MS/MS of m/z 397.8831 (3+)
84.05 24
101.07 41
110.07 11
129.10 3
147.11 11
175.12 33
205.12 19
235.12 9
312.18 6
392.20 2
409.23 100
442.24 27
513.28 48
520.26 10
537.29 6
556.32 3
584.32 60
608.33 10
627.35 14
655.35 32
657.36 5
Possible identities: {"RLGDAAAQPHR": "99%"}
Modifications: none
Intensity explained: 96%
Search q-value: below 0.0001
Protein: Energy-dependent translational throttle protein EttA (ettA, Q88Q24)
Protein's organism: Pseudomonas putida
Observed mass: 1190.627 Da
Fragment matches: {"84.05": "imm. Q-NH3", "101.07": "imm. Q", "110.07": "imm. H", "175.12": "y1", "205.12": "y3++", "235.12": "PH internal", "312.18": "y2", "392.20": "b8++", "409.23": "y3", "442.24": "b4", "513.28": "b5", "520.26": "y4-NH3", "537.29": "y4", "556.32": "a6", "584.32": "b6", "608.33": "y5", "627.35": "a7", "655.35": "b7"}

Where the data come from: Derived from Pseudomonas putida KT2440. Enzyme: trypsin. Mass spectrometer used: LTQ Orbitrap XL.